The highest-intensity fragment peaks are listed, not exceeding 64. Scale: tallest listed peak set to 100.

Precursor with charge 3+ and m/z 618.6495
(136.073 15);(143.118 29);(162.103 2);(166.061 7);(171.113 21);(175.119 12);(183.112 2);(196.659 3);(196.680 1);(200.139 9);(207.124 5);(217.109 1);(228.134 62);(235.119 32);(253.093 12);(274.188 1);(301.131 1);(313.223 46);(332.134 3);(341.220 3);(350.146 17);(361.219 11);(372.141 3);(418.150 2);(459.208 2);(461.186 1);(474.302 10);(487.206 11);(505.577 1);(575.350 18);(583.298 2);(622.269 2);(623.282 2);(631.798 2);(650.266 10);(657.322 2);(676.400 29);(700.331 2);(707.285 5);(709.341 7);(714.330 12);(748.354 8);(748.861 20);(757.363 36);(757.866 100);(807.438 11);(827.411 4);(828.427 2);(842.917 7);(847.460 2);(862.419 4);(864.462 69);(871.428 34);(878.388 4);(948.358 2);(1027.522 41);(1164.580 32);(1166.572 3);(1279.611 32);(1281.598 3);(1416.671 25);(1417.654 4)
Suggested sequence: LGGIPHDHYGMTTLSVR - confident
Modifications: none
Error: +0.7 ppm
Matched intensity: 69%
Backbone bonds with an ion: 14 of 16
Protein's organism: Sordaria macrospora
Measured neutral mass: 1852.927 Da
Fragment annotation:
(136.073 15) ?;(143.118 29) a2;(162.103 2) ?;(166.061 7) ?;(171.113 21) b2;(175.119 12) y1;(183.112 2) ?;(196.659 3) ?;(196.680 1) ?;(200.139 9) a3;(207.124 5) int PH-CO;(217.109 1) ?;(228.134 62) b3;(235.119 32) int PH;(253.093 12) int HD;(274.188 1) y2;(301.131 1) int HY;(313.223 46) a4;(332.134 3) ?;(341.220 3) b4;(350.146 17) int PHD;(361.219 11) y3;(372.141 3) ?;(418.150 2) ?;(459.208 2) ?;(461.186 1) ?;(474.302 10) y4;(487.206 11) int PHDH;(505.577 1) ?;(575.350 18) y5;(583.298 2) ?;(622.269 2) ?;(623.282 2) ?;(631.798 2) y11-NH3 2+;(650.266 10) int PHDHY;(657.322 2) ?;(676.400 29) y6;(700.331 2) y12-NH3 2+;(707.285 5) int PHDHYG;(709.341 7) ?;(714.330 12) ?;(748.354 8) y13-H2O 2+;(748.861 20) y13-NH3 2+;(757.363 36) y13 2+;(757.866 100) ?;(807.438 11) y7;(827.411 4) b8;(828.427 2) ?;(842.917 7) ?;(847.460 2) ?;(862.419 4) y16-NH3 2+;(864.462 69) y8;(871.428 34) ?;(878.388 4) ?;(948.358 2) ?;(1027.522 41) y9;(1164.580 32) y10;(1166.572 3) ?;(1279.611 32) ?;(1281.598 3) ?;(1416.671 25) y12;(1417.654 4) ?

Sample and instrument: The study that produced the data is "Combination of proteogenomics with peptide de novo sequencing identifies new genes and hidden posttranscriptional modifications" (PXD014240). In terms of species, the sample is from Sordaria macrospora. Sample details: strain: R19027 (wild type); genotype: wild type; genome: PRJNA391581; material: mycelium; time: 7 days; medium: BMM liquid medium; method: trypsin digestion, pH 8. Proteins were proteolysed with trypsin.